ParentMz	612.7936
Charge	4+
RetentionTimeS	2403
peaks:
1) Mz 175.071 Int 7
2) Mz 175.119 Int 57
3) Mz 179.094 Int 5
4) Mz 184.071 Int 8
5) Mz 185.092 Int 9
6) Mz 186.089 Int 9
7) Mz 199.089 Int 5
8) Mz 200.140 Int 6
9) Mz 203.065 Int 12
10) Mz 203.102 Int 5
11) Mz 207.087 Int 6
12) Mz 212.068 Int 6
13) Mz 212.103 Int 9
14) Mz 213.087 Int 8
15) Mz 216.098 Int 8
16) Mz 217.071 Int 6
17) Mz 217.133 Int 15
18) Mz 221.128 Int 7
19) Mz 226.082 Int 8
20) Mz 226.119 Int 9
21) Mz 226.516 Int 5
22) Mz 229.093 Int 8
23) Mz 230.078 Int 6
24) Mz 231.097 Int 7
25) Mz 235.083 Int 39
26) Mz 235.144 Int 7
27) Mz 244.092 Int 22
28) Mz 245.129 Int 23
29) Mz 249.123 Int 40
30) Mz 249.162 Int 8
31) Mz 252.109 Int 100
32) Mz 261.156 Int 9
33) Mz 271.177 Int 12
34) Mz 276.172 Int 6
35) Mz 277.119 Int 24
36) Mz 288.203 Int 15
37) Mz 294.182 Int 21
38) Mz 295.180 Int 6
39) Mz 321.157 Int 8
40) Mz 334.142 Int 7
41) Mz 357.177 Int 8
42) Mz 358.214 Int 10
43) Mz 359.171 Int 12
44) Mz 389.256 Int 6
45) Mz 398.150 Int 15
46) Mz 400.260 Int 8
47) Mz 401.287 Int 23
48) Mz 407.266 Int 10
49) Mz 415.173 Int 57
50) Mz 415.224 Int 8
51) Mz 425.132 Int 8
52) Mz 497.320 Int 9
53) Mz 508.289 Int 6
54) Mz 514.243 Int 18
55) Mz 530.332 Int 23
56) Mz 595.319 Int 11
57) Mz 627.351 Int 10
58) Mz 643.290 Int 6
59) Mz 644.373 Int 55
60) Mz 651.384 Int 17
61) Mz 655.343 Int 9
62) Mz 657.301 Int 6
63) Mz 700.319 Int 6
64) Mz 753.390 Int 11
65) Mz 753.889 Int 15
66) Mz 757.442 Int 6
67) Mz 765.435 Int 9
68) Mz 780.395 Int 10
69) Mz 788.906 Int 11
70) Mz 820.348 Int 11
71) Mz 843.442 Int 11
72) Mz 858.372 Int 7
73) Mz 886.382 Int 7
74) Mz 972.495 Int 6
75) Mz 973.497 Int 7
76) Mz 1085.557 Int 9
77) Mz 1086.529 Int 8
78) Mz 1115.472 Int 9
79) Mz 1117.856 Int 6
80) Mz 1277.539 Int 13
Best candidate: NHYVEGGDAGNREEYINELIR
Confidence: 99%
PTMs: none
Formula: C104H158N32O37
Theoretical neutral mass: 2447.1466 Da
Intensity explained: 49%
Backbone bonds with an ion: 11 of 20
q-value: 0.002
Measured neutral mass: 2447.145 Da
Stretches of unproven order: N1-H2, G6-D8, G10-I16
Peak labels:
y(1): 175.119
NE-CO internal: 216.098
NE-H2O internal: 226.082
GGD internal: 230.078
b(2)-NH3: 235.083
NE internal: 244.092
b(2): 252.109
y(2)-NH3: 271.177
y(2): 288.203
INE internal: 357.177
b(3)-NH3: 398.150
y(3): 401.287
b(3): 415.173
b(4): 514.243
y(4): 530.332
y(5)-NH3: 627.351
b(5): 643.290
y(5): 644.373
y(12) 2+: 753.390
y(12) 2+ M+1: 753.889
y(13)-NH3 2+: 780.395
y(13) 2+: 788.906

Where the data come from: The proteins were cleaved with trypsin. MS/MS fragmentation: HCD.